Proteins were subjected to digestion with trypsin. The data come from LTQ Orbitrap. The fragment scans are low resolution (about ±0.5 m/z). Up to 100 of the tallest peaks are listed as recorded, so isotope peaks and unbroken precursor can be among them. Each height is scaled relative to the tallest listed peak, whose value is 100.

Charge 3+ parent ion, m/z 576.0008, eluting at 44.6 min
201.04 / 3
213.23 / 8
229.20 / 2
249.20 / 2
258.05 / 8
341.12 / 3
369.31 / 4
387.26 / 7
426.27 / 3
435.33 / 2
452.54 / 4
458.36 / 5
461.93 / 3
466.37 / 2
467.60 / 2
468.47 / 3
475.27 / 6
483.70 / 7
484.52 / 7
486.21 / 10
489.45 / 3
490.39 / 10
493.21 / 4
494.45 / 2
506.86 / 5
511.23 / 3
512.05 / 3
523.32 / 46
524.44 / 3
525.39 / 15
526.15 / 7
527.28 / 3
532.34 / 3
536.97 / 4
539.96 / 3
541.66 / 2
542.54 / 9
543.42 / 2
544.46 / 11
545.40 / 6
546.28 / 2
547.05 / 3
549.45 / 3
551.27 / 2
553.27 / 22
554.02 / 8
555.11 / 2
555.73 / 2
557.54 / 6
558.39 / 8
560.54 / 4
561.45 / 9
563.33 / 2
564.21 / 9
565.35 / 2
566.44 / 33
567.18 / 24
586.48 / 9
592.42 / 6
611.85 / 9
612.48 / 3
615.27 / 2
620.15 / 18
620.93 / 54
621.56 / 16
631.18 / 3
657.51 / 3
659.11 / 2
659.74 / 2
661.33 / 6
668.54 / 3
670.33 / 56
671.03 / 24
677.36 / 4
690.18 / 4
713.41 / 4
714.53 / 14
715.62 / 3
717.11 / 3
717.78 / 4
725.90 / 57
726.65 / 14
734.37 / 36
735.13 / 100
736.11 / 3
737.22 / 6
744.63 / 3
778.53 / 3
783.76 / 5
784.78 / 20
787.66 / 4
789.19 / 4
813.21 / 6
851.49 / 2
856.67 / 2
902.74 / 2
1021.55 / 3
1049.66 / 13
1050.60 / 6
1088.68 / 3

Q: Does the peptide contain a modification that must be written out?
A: Yes, record a heavy SILAC label on K7 and a heavy SILAC label on K16.

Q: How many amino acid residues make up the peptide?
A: 16 residues in total.

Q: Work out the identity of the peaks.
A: [(466.37, "y4"), (567.18, "y5"), (714.53, "y6"), (851.49, "y7"), (1049.66, "y9"), (620.93, "y11²⁺"), (670.33, "y12²⁺"), (735.13, "y13²⁺"), (490.39, "y13³⁺"), (784.78, "y14²⁺"), (523.32, "y14³⁺"), (542.54, "y15³⁺"), (258.05, "b3"), (387.26, "b4"), (486.21, "b5"), (677.36, "b7"), (611.85, "y11-H2O²⁺"), (725.90, "y13-H2O²⁺"), (715.62, "y6+i"), (1050.60, "y9+i")]

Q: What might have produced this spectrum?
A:
  TGVEVGK(+6)PTHFTVLTK(+6) [firm, 99%]

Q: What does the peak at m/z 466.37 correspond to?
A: Identity of m/z 466.37: y4 - the last 4 residues (VLTK), charge 1+.

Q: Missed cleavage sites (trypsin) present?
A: None.

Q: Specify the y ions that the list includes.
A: y4, y5, y6, y7, y9, y11, y12, y13, y14 and y15.

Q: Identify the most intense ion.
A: For m/z 735.13, the assignment is y13²⁺: the last 13 residues (EVGKPTHFTVLTK), charge 2+.